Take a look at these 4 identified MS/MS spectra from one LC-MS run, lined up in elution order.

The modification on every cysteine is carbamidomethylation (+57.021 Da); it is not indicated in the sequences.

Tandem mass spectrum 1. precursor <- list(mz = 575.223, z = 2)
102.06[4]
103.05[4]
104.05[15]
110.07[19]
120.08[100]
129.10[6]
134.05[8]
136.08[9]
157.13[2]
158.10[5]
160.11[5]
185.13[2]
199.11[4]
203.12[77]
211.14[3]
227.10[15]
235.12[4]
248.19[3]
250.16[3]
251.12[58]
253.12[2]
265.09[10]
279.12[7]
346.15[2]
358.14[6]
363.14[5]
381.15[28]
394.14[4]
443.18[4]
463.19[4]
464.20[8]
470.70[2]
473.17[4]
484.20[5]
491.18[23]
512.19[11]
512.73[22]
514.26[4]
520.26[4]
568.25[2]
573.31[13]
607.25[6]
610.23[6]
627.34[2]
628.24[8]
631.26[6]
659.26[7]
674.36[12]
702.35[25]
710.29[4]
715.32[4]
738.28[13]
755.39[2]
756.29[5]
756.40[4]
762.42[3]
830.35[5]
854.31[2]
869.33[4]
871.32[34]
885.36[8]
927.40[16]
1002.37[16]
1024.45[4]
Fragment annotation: 134.05 [y1], 265.09 [y2], 491.18 [y4], 628.24 [y5], 756.29 [y6], 871.32 [y7], 1002.37 [y8], 279.12 [b2], 394.14 [b3], 659.26 [b5], 885.36 [b7], 443.18 [b7^2], 473.17 [y4-18], 610.23 [y5-18], 738.28 [y6-18], 854.31 [y7-17], 251.12 [a2], 631.26 [a5], 199.11 [int(PE-28)], 227.10 [int(PE)], 235.12 [int(HP)], 358.14 [int(PEM)], 381.15 [int(DQH)], 512.19 [int(MDQH)], 102.06 [imm(E)], 104.05 [imm(M)], 110.07 [imm(H)], 120.08 [imm(F)]
Possible sequences:
  FMDQHPEMD (0.99)
Matched intensity: 60%
Order taken from the database: P6-E7

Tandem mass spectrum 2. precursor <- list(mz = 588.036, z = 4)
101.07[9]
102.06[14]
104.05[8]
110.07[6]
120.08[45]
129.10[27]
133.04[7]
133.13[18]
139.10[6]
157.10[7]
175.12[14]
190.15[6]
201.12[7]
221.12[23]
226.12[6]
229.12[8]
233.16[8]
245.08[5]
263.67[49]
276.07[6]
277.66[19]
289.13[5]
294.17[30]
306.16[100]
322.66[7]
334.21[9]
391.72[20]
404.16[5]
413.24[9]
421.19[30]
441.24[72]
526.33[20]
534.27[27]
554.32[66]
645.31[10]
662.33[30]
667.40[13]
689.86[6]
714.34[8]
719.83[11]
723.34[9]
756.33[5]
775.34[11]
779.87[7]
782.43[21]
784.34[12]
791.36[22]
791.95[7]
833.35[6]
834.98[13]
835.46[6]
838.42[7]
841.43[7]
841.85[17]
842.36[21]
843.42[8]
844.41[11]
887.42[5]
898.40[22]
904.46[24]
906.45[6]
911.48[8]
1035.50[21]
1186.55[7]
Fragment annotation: 175.12 [y1], 306.16 [y2], 421.19 [y3], 534.27 [y4], 662.33 [y5], 791.36 [y6], 904.46 [y7], 1035.50 [y8], 719.83 [y11^2], 784.34 [y12^2], 841.85 [y13^2], 898.40 [y14^2], 667.40 [b5], 782.43 [b6], 391.72 [b6^2], 911.48 [b7], 723.34 [b11^2], 779.87 [b12^2], 844.41 [b13^2], 289.13 [y2-17], 404.16 [y3-17], 645.31 [y5-17], 322.66 [y5-18^2], 887.42 [y7-17], 775.34 [y12-18^2], 833.35 [y13-17^2], 714.34 [b11-18^2], 201.12 [int(LD-28)], 229.12 [int(LD)], 245.08 [int(DE)], 276.07 [int(CD)], 101.07 [imm(Q)], 102.06 [imm(E)], 104.05 [imm(M)], 110.07 [imm(H)], 120.08 [imm(F)], 133.04 [imm(C(cam))]
Possible sequences:
  (ac)-KHFVLDECDKMLEQLDMR (0.99)
Matched intensity: 56%
Order taken from the database: K1-V4, C8-K10

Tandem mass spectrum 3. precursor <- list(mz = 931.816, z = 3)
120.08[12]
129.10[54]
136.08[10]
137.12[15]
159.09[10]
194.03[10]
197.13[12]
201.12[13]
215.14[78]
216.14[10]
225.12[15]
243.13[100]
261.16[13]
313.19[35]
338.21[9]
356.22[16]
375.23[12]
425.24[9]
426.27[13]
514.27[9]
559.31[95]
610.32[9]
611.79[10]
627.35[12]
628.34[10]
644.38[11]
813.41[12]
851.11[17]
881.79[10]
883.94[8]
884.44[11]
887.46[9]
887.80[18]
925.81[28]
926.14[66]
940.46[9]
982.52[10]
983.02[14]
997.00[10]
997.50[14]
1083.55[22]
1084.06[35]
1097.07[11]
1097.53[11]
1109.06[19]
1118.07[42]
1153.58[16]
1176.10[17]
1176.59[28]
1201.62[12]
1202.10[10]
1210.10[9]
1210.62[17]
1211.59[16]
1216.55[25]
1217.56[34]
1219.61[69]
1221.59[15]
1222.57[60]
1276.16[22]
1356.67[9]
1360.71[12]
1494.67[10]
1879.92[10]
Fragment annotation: 375.23 [y3], 559.31 [y5], 982.52 [y17^2], 1083.55 [y19^2], 1176.10 [y21^2], 1219.61 [y22^2], 813.41 [y22^3], 1276.16 [y23^2], 851.11 [y23^3], 243.13 [b2], 356.22 [b3], 1118.07 [b20^2], 1210.10 [b22^2], 1210.62 [y22-18^2], 225.12 [b2-18], 338.21 [b3-18], 425.24 [b4-18], 610.32 [b6-18], 1109.06 [b20-18^2], 215.14 [a2], 925.81 [parent-18^3], 926.14 [parent-17^3], 201.12 [int(IS)], 313.19 [int(PSK)], 426.27 [int(PSKL)], 136.08 [imm(Y)], 983.02 [y17^2 iso1], 1084.06 [y19^2 iso1], 1176.59 [y21^2 iso1]
Possible sequences:
  ELISNASDALDKIRYESLTDPSKLD (0.90)
Matched intensity: 62%
Order taken from the database: E1-L2, N5-A6, S7-D8, A9-D20, P21-S22, K23-D25

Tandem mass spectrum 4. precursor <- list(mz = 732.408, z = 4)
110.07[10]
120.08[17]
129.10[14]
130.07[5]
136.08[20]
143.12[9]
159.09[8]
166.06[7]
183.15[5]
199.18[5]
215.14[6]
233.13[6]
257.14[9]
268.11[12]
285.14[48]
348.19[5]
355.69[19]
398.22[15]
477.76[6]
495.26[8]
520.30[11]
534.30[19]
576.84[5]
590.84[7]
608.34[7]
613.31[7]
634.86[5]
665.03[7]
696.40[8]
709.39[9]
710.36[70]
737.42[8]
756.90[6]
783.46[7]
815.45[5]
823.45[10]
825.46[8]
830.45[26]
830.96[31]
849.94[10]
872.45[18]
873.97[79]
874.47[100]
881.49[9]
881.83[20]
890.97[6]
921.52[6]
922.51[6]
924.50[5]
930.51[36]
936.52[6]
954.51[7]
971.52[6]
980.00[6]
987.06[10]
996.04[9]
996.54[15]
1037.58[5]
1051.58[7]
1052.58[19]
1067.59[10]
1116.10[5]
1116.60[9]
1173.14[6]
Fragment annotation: 613.31 [y4], 710.36 [y5], 355.69 [y5^2], 823.45 [y6], 936.52 [y7], 737.42 [y12^2], 830.45 [y14^2], 873.97 [y15^2], 930.51 [y16^2], 987.06 [y17^2], 1051.58 [y18^2], 1116.10 [y19^2], 881.49 [y23^3], 285.14 [b2], 398.22 [b3], 825.46 [b7], 954.51 [b8], 477.76 [b8^2], 1067.59 [b9], 534.30 [b9^2], 590.84 [b10^2], 890.97 [b16^2], 996.04 [b18^2], 1052.58 [b19^2], 257.14 [a2], 110.07 [imm(H)], 120.08 [imm(F)], 136.08 [imm(Y)], 830.96 [y14^2 iso1], 874.47 [y15^2 iso1], 881.83 [y23^3 iso1], 996.54 [b18^2 iso1], 1116.60 [y19^2 iso1]
Possible sequences:
  FHLGKIEELLSGENRGPILLPYQFR (0.99)
Matched intensity: 75%
Order taken from the database: F1-H2, G4-I6, G12-E13, N14-G16, P17-I18, Y22-R25

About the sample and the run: Organism(s): Homo sapiens. Sample conditions: extract: whole proteome; method: triplex SILAC (light/medium/heavy), basic reversed-phase fractionation, Q Exactive; silac mix: light DMSO, medium lenalidomide 1 uM, heavy lenalidomide 10 uM; fraction: 12. Ion dissociation was performed by HCD.